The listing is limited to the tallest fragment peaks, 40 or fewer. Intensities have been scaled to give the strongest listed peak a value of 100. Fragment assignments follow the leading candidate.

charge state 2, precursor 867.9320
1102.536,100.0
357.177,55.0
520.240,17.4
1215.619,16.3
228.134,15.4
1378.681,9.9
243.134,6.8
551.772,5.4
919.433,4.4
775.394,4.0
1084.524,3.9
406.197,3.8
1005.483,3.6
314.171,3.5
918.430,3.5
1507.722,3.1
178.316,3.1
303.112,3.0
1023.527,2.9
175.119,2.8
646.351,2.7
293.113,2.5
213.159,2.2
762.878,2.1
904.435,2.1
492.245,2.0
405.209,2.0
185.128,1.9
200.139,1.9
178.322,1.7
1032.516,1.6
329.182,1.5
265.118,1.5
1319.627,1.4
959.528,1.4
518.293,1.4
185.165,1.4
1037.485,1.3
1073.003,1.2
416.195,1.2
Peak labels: [(175.119, "y1"), (200.139, "a2"), (228.134, "b2"), (243.134, "internal-IE"), (265.118, "internal-EY-CO"), (293.113, "internal-EY"), (329.182, "a3"), (357.177, "b3"), (405.209, "y3"), (406.197, "internal-IEY"), (492.245, "a4"), (518.293, "y4"), (520.240, "b4"), (551.772, "y9 2+"), (646.351, "y5"), (775.394, "y6"), (904.435, "y7"), (1005.483, "y8"), (1084.524, "y9-H2O"), (1102.536, "y9"), (1215.619, "y10"), (1378.681, "y11"), (1507.722, "y12")]
Rank 1: [Carbamyl]-AIEYLPTEEQLTER
Chance of being right: 90%
Formula: C75H119N19O28
Precursor mass error: +1.3 ppm
Measured neutral mass: 1733.849 Da
Order not shown by the fragments: A1-I2, T12-E13

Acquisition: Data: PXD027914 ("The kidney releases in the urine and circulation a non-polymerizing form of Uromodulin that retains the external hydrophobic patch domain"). Conditions of this sample: organism: Homo sapiens; method: Orbitrap Fusion Lumos, trypsin digest, EThcD. Protein digestion was performed with trypsin. Fragmentation mode: HCD.